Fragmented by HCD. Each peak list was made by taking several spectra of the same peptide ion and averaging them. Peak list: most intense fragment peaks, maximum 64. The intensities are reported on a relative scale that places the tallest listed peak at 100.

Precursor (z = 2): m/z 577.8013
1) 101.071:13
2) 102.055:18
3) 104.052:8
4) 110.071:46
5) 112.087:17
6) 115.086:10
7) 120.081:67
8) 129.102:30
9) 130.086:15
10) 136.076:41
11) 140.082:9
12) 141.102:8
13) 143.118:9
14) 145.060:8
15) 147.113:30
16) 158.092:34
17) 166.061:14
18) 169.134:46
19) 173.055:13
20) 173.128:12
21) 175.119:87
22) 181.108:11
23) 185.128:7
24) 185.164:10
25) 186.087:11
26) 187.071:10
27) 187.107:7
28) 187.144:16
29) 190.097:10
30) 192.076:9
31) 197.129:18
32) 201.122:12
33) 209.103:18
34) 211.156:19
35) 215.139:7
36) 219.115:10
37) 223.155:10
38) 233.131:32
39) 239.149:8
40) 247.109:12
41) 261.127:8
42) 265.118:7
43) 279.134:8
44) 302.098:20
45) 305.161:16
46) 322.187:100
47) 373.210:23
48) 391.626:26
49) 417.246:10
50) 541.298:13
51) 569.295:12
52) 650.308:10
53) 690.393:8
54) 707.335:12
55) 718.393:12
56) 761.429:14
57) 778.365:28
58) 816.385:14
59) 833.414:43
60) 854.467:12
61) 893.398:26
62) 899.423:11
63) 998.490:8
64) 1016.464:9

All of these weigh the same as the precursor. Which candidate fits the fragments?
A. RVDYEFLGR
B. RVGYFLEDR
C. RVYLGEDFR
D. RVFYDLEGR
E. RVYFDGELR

C

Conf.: firm
Assignments: 102.06 E immonium | 112.09 R-NH3 immonium | 120.08 F immonium | 136.08 Y immonium | 158.09 y1-NH3 | 175.12 y1 | 239.15 b2-NH3 | 302.10 internal GED | 305.16 y2-NH3 | 322.19 y2 | 690.39 a6 | 718.39 b6 | 816.39 b7-NH3 | 833.41 b7 | 899.42 y7 | 998.49 y8